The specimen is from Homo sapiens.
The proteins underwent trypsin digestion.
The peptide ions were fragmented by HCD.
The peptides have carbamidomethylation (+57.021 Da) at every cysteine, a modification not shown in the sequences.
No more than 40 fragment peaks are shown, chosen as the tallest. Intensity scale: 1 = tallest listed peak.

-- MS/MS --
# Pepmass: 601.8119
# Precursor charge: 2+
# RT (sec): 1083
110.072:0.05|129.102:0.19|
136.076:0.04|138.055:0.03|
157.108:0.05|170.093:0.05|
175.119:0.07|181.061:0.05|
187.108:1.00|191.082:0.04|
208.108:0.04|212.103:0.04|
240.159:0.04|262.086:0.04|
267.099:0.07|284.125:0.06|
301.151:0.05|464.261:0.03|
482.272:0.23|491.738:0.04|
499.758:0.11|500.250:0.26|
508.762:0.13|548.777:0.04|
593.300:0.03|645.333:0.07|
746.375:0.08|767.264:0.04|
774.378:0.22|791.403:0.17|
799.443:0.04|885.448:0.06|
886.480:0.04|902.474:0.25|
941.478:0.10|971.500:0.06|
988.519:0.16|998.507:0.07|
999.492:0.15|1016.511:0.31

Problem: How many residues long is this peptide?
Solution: The peptide is 10 residues long.

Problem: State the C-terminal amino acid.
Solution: The residue is alanine (A).

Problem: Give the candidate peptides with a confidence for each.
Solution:
- RPLDYEKNPA, 99%

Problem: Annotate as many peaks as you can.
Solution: y2 (187.108) | y3 (301.151) | b4 (482.272) | b5 (645.333) | b6 (774.378) | b7 (902.474) | b8 (1016.511) | b8^2 (508.762) | y3-17 (284.125) | b4-18 (464.261) | b7-17 (885.448) | b8-18 (998.507) | b8-17 (999.492) | b8-18^2 (499.758) | b8-17^2 (500.250) | b9-17^2 (548.777) | a8 (988.519) | prec-17^2 (593.300) | int(NP) (212.103) | int(PLDYEK) (746.375) | Y immonium (136.076)

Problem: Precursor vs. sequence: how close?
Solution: Computed m/z 601.8118, giving +0.1 ppm error.

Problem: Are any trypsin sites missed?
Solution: Total missed: 1 (after K7).

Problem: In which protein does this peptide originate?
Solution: Protocadherin-12 (PCDH12, Q9NPG4), residues 308 to 317.

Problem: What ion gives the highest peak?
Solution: m/z 187.108, ion y2, the last 2 residues (PA), charge 1+.